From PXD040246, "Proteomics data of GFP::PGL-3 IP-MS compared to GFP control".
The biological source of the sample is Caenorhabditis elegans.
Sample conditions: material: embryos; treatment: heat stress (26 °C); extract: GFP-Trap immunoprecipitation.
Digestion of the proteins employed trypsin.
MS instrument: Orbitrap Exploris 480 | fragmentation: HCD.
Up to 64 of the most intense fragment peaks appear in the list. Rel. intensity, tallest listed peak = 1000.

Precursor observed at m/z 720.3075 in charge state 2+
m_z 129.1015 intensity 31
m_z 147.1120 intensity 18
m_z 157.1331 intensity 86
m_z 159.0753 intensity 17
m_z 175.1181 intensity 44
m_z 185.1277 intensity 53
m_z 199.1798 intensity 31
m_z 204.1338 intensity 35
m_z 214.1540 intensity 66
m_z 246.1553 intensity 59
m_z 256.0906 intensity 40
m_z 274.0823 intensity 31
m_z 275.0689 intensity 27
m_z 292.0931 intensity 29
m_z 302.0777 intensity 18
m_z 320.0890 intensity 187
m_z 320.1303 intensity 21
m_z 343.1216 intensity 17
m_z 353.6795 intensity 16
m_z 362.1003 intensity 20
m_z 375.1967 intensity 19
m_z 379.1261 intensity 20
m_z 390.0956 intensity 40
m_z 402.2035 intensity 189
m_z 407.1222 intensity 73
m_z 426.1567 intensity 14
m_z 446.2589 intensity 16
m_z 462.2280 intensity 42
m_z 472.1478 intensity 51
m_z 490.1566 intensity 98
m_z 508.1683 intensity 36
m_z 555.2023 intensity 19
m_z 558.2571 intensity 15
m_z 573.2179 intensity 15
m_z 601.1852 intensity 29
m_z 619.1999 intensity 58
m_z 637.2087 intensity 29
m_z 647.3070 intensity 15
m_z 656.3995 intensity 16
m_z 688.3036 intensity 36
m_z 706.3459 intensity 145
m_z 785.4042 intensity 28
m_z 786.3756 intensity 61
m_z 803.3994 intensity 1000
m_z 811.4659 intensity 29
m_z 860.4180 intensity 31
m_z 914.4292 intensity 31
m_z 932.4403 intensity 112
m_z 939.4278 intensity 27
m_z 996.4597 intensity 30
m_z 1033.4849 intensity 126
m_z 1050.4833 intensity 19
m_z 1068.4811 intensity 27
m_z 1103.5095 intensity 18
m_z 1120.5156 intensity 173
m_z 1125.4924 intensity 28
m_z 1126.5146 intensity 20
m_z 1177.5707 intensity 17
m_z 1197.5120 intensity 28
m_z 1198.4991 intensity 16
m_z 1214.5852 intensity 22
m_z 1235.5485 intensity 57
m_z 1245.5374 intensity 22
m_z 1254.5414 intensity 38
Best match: (+57.02)-M(+15.99)DSTEPPFSEAR - leaning / M(+15.99)D(+57.02)STEPPFSEAR - doubtful
Too few site-determining ions to place the modification firmly.
Source protein: Elongation factor 1-alpha (eef-1A.1, P53013)
Residues: 155-166
Species: Caenorhabditis elegans
Peak labels for the first candidate: y1 = 175.1181, y2 = 246.1553, y3 = 375.1967, y4 = 462.2280, y6 = 706.3459, y6^2 = 353.6795, y7 = 803.3994, y7^2 = 402.2035, y8 = 932.4403, y9 = 1033.4849, y10 = 1120.5156, y11 = 1235.5485, b2 = 320.0890, b3 = 407.1222, b4 = 508.1683, b5 = 637.2087, y7-17 = 786.3756, y8-18 = 914.4292, b2-64 = 256.0906, b2-18 = 302.0777, b3-64 = 343.1216, b4-18 = 490.1566, b5-18 = 619.1999, a2 = 292.0931, a3 = 379.1261, p-64^2 = 688.3036